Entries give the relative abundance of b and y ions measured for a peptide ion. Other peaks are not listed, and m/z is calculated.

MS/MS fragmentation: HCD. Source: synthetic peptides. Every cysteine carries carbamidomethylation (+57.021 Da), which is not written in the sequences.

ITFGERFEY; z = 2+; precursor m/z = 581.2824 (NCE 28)
  182.081;10 y1
  215.139;30 b2
  311.124;1 y2
  419.229;1 b4
  458.192;1 y3
  474.217;14 y7^2+
  490.745;1 b8^2+
  524.740;3 y8^2+
  614.293;3 y4
  704.373;2 b6
  743.336;6 y5
  800.357;41 y6
  851.441;2 b7
  947.426;100 y7
  980.484;8 b8
  1048.473;39 y8

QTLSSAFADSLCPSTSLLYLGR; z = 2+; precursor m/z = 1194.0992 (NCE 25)
  175.119;10 y1
  230.114;12 b2
  232.140;44 y2
  345.224;26 y3
  508.288;38 y4
  621.372;12 y5
  735.367;12 b7
  821.488;13 y7
  921.431;14 b9
  1106.620;100 y10
  1266.651;74 y11
  1379.735;14 y12
  1466.767;31 y13
  1581.794;30 y14
  1652.831;34 y15

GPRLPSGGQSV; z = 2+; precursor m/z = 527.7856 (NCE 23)
  118.086;7 y1
  205.118;63 y2
  311.183;4 b3
  333.177;4 y3
  361.701;2 b8^2+
  390.198;1 y4
  424.267;34 b4
  425.730;59 b9^2+
  469.246;100 b10^2+
  499.275;1 y10^2+
  521.319;4 b5
  534.252;2 y6
  608.352;12 b6
  631.305;30 y7
  665.373;12 b7
  722.394;16 b8
  744.389;4 y8
  850.453;78 b9
  900.490;2 y9
  937.485;14 b10

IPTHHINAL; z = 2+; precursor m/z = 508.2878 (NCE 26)
  132.102;4 y1
  203.139;8 y2
  211.144;6 b2
  312.192;1 b3
  317.182;6 y3
  350.200;1 b6^2+
  403.219;3 y7^2+
  407.222;30 b7^2+
  430.266;1 y4
  442.741;43 b8^2+
  449.251;2 b4
  451.746;100 y8^2+
  567.325;5 y5
  586.310;13 b5
  699.394;13 b6
  704.384;5 y6
  805.432;17 y7
  813.437;7 b7
  884.474;7 b8
  902.484;32 y8

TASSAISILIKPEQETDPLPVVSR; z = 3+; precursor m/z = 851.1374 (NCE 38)
  173.092;21 b2
  175.119;16 y1
  260.124;5 b3
  262.151;4 y2
  361.219;2 y3
  418.193;7 b5
  460.288;2 y4
  557.341;24 y5
  733.878;3 y13^2+
  767.477;100 y7
  797.925;6 y14^2+
  882.504;4 y8
  983.552;6 y9
  1112.595;5 y10
  1240.653;4 y11
  1369.696;4 y12
  1466.749;34 y13
  1594.844;6 y14
  1707.928;2 y15

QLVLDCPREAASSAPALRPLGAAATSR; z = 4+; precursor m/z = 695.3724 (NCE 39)
  175.119;85 y1
  242.150;44 b2
  262.151;7 y2
  341.218;15 b3
  422.238;10 y9^2+
  427.586;9 y13^3+
  500.288;6 y10^2+
  556.830;6 y11^2+
  569.329;6 b5
  592.349;16 y12^2+
  633.331;24 y7
  640.875;60 y13^2+
  676.394;10 y14^2+
  678.358;10 b19^3+
  684.043;24 y21^3+
  719.910;13 y15^2+
  737.387;100 y22^3+
  746.416;9 y8
  763.426;25 y16^2+
  775.729;65 y23^3+
  798.396;11 b15^2+
  798.944;19 y17^2+
  813.424;76 y24^3+
  834.463;27 y18^2+
  843.468;83 y9
  846.447;90 y25^3+
  890.457;8 b17^2+
  898.984;10 y19^2+
  968.507;8 b18^2+
  1017.033;19 b19^2+

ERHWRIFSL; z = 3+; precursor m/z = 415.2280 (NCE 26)
  110.071;1 Imm-H
  132.102;28 y1
  212.109;4 b3^2+
  219.134;13 y2
  286.151;4 b2
  305.148;1 b4^2+
  383.199;16 b5^2+
  423.210;4 b3
  439.741;11 b6^2+
  479.767;1 y7^2+
  513.275;56 b7^2+
  556.791;100 b8^2+
  635.388;4 y5
  821.467;3 y6

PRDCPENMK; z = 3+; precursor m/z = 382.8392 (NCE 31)
  127.584;2 b2^2+
  147.113;52 y1
  185.098;17 b3^2+
  254.161;30 b2
  265.113;25 b4^2+
  278.153;28 y2
  309.649;17 y5^2+
  313.639;10 b5^2+
  369.188;60 b3
  378.161;12 b6^2+
  389.665;3 y6^2+
  392.196;34 y3
  435.182;5 b7^2+
  521.239;28 y4
  525.229;10 y8^2+
  529.219;100 b4
  618.292;37 y5
  755.314;16 b6
  778.322;2 y6
  869.357;13 b7

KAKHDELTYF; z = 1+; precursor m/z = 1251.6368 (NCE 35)
  200.139;13 b2
  328.234;35 b3
  329.150;2 y2
  465.293;30 b4
  580.320;67 b5
  709.363;60 b6
  822.447;100 b7
  923.495;57 b8
  924.410;40 y7
  1052.505;19 y8
  1086.558;58 b9
  1123.542;9 y9

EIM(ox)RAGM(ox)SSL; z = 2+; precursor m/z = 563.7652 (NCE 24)
  132.102;55 y1
  219.134;100 y2
  243.134;35 b2
  306.166;59 y3
  390.169;11 b3
  411.186;17 b7^2+
  442.702;14 y8^2+
  453.201;12 y4
  454.702;31 b8^2+
  498.218;61 b9^2+
  499.244;14 y9^2+
  510.223;35 y5
  546.270;66 b4
  581.260;18 y6
  617.308;29 b5
  674.329;14 b6
  737.361;50 y7
  821.364;67 b7
  884.396;89 y8
  908.396;52 b8
  995.428;30 b9

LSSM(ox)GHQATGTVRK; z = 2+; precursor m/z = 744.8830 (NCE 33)
  201.123;8 b2
  303.214;10 y2
  402.282;9 y3
  499.281;23 y9^2+
  527.791;22 y10^2+
  560.352;44 y5
  629.271;29 b6
  644.825;66 y12^2+
  661.399;34 y6
  671.830;40 b13^2+
  688.341;46 y13^2+
  732.436;100 y7
  757.330;32 b7
  828.367;15 b8
  860.495;83 y8
  929.415;9 b9
  997.554;28 y9
  1054.575;50 y10
  1087.484;7 b11
  1288.643;7 y12

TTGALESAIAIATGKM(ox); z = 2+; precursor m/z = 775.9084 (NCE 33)
  166.053;67 y1
  294.148;21 y2
  331.161;8 b4
  351.170;60 y3
  452.217;77 y4
  523.254;100 y5
  636.339;39 y6
  660.320;10 b7
  707.376;64 y7
  731.357;14 b8
  820.460;36 y8
  844.441;8 b9
  891.497;43 y9
  915.478;11 b10

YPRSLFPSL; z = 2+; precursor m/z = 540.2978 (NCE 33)
  132.102;7 y1
  219.134;9 y2
  261.123;1 b2
  309.174;1 b5^2+
  316.187;40 y3
  382.708;2 b6^2+
  431.235;3 b7^2+
  463.255;3 y4
  474.751;1 b8^2+
  504.257;2 b4
  617.341;18 b5
  764.409;100 b6
  819.472;2 y7
  861.462;1 b7
  916.525;4 y8
  948.494;8 b8

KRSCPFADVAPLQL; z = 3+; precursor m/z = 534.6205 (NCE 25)
  132.102;17 y1
  260.160;8 y2
  388.697;1 b6^2+
  424.216;1 b7^2+
  470.297;4 y4
  481.729;3 b8^2+
  531.263;9 b9^2+
  532.266;1 b4
  541.334;1 y5
  566.782;100 b10^2+
  615.308;19 b11^2+
  671.850;67 b12^2+
  735.880;35 b13^2+
  847.424;1 b7
  962.451;1 b8
  1061.520;1 b9
  1132.557;2 b10